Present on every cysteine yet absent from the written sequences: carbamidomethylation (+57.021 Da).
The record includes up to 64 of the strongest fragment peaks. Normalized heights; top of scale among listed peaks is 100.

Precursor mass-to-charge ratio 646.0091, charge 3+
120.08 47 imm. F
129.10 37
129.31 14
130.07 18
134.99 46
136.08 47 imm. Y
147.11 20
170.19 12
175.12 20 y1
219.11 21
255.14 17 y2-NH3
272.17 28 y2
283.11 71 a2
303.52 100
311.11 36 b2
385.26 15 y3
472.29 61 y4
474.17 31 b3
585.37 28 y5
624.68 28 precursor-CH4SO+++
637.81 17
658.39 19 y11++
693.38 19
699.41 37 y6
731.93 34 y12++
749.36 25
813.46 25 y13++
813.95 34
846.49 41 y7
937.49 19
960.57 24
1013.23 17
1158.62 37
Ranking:
- M[+15.9949]YYFLDKLFNISLPR 0.99
Mods: oxidation on M1; Molecular formula: C93H138N20O23S; Theoretical neutral mass: 1934.9964 Da; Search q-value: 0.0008; Protein: Large ribosomal subunit protein uL5 (rplE, A0ABT6T991); Precursor neutral mass: 1935.005 Da; Stretches of unproven order: M1-Y2, L5-L8

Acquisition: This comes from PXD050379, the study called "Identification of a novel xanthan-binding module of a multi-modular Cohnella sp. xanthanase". Sample from Cohnella sp. Conditions of this sample: strain: 56 VKM B-36720; genome: JAZDQE000000000; material: culture supernatant (secretome); extract: in-gel tryptic digest. Enzymatic digestion was performed using trypsin. How were the spectra acquired? On Q Exactive HF, using HCD.